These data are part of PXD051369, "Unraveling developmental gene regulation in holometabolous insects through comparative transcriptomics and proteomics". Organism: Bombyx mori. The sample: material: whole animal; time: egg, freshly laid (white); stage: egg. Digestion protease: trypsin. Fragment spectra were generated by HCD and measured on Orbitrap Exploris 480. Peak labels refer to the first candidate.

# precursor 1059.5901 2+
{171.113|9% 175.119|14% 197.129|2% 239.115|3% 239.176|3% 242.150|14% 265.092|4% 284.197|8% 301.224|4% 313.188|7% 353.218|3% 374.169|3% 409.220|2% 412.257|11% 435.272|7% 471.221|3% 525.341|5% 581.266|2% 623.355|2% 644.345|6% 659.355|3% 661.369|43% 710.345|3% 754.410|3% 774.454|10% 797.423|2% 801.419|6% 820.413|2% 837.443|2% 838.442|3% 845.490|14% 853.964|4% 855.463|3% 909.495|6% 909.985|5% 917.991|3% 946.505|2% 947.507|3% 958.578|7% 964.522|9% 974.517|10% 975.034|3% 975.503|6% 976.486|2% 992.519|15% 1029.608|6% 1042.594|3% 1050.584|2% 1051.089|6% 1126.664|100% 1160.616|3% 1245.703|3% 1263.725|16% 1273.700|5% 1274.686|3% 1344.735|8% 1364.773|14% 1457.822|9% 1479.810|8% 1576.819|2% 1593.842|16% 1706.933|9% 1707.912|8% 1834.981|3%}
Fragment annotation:
- 175.119: y1
- 435.272: y3
- 661.369: y5
- 774.454: y6
- 845.490: y7
- 958.578: y8
- 1029.608: y9
- 1126.664: y10
- 1263.725: y11
- 1364.773: y12
- 1479.810: y13
- 1593.842: y14
- 797.423: y14²⁺
- 1706.933: y15
- 853.964: y15²⁺
- 1834.981: y16
- 917.991: y16²⁺
- 171.113: b2
- 284.197: b3
- 412.257: b4
- 525.341: b5
- 754.410: b7
- 855.463: b8
- 992.519: b9
- 1160.616: b11
- 1273.700: b12
- 1344.735: b13
- 1457.822: b14
- 644.345: y5-NH3
- 1245.703: y11-H2O
- 623.355: y11-H2O²⁺
- 1576.819: y14-NH3
- 909.495: y16-NH3²⁺
- 837.443: b8-H2O
- 838.442: b8-NH3
- 975.503: b9-NH3
- 964.522: a9
- 1050.584: p-H2O²⁺
- 1051.089: p-NH3²⁺
- 239.115: TH internal
- 242.150: IQ internal
- 313.188: AIQ internal
- 353.218: PALA internal
- 374.169: PEF internal
- 471.221: QLND internal
Rank 1: VAIQLNDTHPALAIPEFLR, 99%
PTMs: none
Monoisotopic mass: 2117.1633 Da
Precursor mass error: +1.1 ppm
Bonds covered: 15 of 18
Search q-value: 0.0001
Protein's organism: Bombyx mori
Neutral mass: 2117.166 Da